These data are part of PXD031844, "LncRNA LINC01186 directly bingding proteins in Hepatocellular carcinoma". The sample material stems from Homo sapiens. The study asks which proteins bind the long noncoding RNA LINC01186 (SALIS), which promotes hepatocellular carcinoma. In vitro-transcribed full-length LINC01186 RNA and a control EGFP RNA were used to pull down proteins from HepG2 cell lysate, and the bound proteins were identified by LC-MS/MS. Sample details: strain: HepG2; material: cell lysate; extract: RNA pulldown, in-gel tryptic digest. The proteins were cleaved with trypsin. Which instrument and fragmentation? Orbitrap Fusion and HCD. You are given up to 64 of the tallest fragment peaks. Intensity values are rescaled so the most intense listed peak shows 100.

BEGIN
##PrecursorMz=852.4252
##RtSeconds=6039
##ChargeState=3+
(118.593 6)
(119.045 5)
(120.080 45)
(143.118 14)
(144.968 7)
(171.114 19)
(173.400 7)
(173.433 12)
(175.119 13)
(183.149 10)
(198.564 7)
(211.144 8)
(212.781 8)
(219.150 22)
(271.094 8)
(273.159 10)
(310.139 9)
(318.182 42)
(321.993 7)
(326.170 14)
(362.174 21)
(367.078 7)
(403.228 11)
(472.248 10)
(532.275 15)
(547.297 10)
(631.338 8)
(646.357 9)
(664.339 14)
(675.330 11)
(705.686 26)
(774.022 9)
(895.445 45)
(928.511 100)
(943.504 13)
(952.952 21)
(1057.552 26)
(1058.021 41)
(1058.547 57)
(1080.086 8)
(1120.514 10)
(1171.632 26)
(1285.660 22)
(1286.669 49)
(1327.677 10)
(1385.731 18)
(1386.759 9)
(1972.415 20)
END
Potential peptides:
1. ETPLPIDPSMFPTWPAKSEQQR | 0.90
Modifications: none
Elemental formula: C115H175N29O35S
Mass error: +0.5 ppm
Intensity explained: 26%
Bond coverage: 6 of 21
Interpreted peaks: 175.119 -> y1+, 943.504 -> y8+, 472.248 -> y8++, 1327.677 -> y11+, 664.339 -> y11++, 895.445 -> y15++, 952.952 -> y16++, 1058.021 -> y18++, 310.139 -> b3-H2O+, 326.170 -> int. PID, 120.080 -> Imm-F
Probable co-eluting peptide: AVFVDLEPTVIDEVR/2 at m/z 851.46, with 171.114 -> b2+, 318.182 -> b3+, 403.228 -> y3+, 532.275 -> b5+, 631.338 -> y5+, 928.511 -> y8+, 1057.552 -> y9+, 1285.660 -> y11+